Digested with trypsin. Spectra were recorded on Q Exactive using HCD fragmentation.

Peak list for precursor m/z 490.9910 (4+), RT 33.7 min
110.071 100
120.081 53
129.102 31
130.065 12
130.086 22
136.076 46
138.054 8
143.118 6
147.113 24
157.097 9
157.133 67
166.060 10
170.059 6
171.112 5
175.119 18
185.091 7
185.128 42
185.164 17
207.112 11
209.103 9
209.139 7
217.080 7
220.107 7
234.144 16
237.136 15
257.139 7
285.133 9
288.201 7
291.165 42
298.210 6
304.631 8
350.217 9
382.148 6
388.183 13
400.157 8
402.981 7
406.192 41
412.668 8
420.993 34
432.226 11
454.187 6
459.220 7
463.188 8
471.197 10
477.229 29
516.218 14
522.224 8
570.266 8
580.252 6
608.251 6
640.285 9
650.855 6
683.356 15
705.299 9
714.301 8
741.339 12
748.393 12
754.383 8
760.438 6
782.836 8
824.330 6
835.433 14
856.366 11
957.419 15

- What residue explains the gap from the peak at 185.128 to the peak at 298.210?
  The gap comes to 113.082. The residue that fits is leucine or isoleucine (L/I), residue mass 113.084.

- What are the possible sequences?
  LALVHFDAHTDTYAN(+0.98)GSK
Match confidence: firm, 99%

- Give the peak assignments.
  110.071 immonium H; 120.081 immonium F; 129.102 y1-H2O; 130.086 y1-NH3; 136.076 immonium Y; 147.113 y1; 157.133 a2; 185.128 b2; 209.103 internal-AH; 209.139 internal-VH-CO; 217.080 internal-TD; 234.144 y2; 237.136 internal-VH; 257.139 internal-HF-CO; 285.133 internal-HF; 291.165 y3; 298.210 b3; 350.217 internal-LVH; 388.183 y4-H2O; 400.157 internal-HFD; 406.192 y4; 459.220 y5-H2O; 471.197 internal-HFDA; 477.229 y5; 522.224 y14³⁺; 640.285 y6; 705.299 y13-H2O²⁺; 714.301 y13²⁺; 741.339 y7; 782.836 y14²⁺; 856.366 y8; 957.419 y9